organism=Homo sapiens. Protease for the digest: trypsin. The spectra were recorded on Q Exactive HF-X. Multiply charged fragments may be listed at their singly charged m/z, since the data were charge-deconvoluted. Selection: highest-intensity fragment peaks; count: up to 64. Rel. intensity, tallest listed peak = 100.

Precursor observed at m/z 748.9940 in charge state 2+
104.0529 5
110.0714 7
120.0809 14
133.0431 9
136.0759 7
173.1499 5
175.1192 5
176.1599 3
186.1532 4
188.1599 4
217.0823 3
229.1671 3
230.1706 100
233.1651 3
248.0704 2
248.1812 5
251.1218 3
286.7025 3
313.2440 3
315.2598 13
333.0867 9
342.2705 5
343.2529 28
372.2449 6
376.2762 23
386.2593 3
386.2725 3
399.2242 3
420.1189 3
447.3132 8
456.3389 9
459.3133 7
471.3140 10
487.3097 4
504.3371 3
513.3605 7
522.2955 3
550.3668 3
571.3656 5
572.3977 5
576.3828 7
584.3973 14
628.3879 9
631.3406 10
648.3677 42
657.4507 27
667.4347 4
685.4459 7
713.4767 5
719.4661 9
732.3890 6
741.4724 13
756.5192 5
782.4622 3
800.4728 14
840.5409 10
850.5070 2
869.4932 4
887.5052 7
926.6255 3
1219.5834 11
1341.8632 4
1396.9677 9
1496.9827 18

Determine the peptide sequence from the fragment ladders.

At charge 2+, a precursor m/z of 748.9940 gives a neutral mass of 1495.973 Da.

Here is the y series, read from the C-terminus and starting from water plus a proton (19.018):
y1 376.2762: +357.2584 = K(+229.16)
y2 447.3132: +71.0370 = A
y4 657.4507: +210.1375 = a gap that fits L/I + P (order open)
y5 756.5192: +99.0685 = V
y7 926.6255: +170.1063 = a gap that fits A + V, or G + L/I (order open)
Taking the last y ion from MH+ leaves 570.36 = a stretch that the mass alone does not identify

b series read N-terminus first; origin at a proton (1.007):
b1 343.2529: +342.2456 = L/I with the terminal +229.16
b ion 571.3656: +228.1127 = a gap that fits D + L/I, or E + V, or M + P (order open)
b ion 628.3879: +57.0223 = G
b ion 741.4724: +113.0845 = L/I
b ion 840.5409: +99.0685 = V

So far the sequence reads (tmt)-L{228.1127}GLV{210.1375}AK(tmt), with masses in place of the unread parts. Each L may be isoleucine.

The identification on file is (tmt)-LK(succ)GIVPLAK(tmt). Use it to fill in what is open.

K(succ) accounts for the 228.1127 gap (calc. 228.111).
PL accounts for the 210.1375 gap (calc. 210.137).
Whole peptide: calculated 1495.974 Da, measured 1495.973.

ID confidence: 90%
Peak identities:
ion	m/z
y1	376.2762
y2	447.3132
y4	657.4507
y5	756.5192
y7	926.6255
b1	343.2529
b2	571.3656
b3	628.3879
b4	741.4724
b5	840.5409
a1	315.2598
a4	713.4767
parent	1496.9827
int. K(succ)GI	399.2242
cleaved tag	230.1706